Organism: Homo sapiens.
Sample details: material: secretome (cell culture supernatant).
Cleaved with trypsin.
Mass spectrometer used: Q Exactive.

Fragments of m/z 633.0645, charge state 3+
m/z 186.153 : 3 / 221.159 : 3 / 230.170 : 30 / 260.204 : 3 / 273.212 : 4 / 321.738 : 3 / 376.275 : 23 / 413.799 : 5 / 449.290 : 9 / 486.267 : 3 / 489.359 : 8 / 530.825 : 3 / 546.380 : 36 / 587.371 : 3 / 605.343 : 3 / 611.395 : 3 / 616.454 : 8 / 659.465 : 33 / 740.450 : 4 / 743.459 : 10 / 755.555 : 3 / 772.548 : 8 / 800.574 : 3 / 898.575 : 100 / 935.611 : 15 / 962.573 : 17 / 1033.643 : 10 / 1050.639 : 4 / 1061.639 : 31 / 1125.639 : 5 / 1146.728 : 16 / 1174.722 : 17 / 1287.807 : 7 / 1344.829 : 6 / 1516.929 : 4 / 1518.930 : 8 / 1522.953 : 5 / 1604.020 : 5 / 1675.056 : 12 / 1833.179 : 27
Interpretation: [TMT6plex]-M[Oxidation]K[TMT6plex]LDYILGLK[TMT6plex]
Confidence: 99%
Modified residues: a TMT 6/10/11-plex tag on the N-terminus, oxidation on M1, a TMT 6/10/11-plex tag on K2 and a TMT 6/10/11-plex tag on K10; Theoretical neutral mass: 1896.1727 Da; Share of listed intensity explained: 68%; Bonds covered: 7 of 9; Order not shown by the fragments: M1-L3
Marked peaks: 230.170 -> whole tag; 376.275 -> y1; 489.359 -> y2; 546.380 -> y3; 659.465 -> y4; 772.548 -> y5; 898.575 -> b4-CH4SO; 935.611 -> y6; 962.573 -> b4; 1050.639 -> y7; 1061.639 -> b5-CH4SO; 1125.639 -> b5; 1174.722 -> b6-CH4SO; 1287.807 -> b7-CH4SO; 1344.829 -> b8-CH4SO